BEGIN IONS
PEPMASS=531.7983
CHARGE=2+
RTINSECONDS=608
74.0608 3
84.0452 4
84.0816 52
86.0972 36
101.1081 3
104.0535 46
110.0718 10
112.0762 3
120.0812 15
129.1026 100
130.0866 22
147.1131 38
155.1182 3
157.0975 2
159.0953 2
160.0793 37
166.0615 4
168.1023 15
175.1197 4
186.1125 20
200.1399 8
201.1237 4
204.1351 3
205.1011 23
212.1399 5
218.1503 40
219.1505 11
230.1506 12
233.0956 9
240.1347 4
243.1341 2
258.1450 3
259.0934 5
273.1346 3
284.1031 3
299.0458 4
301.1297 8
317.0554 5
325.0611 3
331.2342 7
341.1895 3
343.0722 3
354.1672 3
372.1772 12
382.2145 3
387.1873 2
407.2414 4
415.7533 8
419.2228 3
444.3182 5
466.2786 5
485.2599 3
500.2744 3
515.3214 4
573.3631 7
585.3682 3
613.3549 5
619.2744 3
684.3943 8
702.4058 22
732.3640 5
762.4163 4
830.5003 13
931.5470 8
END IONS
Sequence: MTKEELIAK
Match confidence: confident
PTMs: none
Elemental formula: C46H83N11O15S
Calculated monoisotopic mass: 1061.5791 Da
Precursor error: +2.8 ppm
Intensity explained: 75%
Bonds covered: 8 of 8
Protein match: HU, DNA-binding transcriptional regulator, beta subunit (hupB, A0A0K2G735)
Species: Nitrospira moscoviensis
Residues the ladder does not order: none
Peak annotations: immonium T (74.06), immonium E-H2O (84.05), immonium K-NH3 (84.08), immonium L/I (86.10), immonium K (101.11), immonium M (104.05), y1-H2O (129.10), y1-NH3 (130.09), y1 (147.11), y2-H2O (200.14), y2-NH3 (201.12), a2 (205.10), int TK-H2O (212.14), y2 (218.15), int TK (230.15), b2 (233.10), int KE-H2O (240.13), int EL (243.13), int KE (258.15), int EE (259.09), y3 (331.23), int EEL-H2O (354.17), int EEL (372.18), int KEE (387.19), y7-NH3^2 (407.24), y7^2 (415.75), y4 (444.32), y8^2 (466.28), int EELI (485.26), int KEEL (500.27), y5 (573.36), b5 (619.27), y6-H2O (684.39), y6 (702.41), b6 (732.36), y7 (830.50), y8 (931.55)

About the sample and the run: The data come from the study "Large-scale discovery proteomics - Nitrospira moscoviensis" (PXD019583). Sample source (organism): Nitrospira moscoviensis. Sample details: strain: M-1; genome: NZ_CP011801.1; material: cells; medium: NOB mineral salts medium with nitrite; setting: membrane bioreactor, steady state; extract: membrane protein fraction (DDM solubilised). Peptides were generated by digestion with trypsin. Acquisition was done on Q Exactive.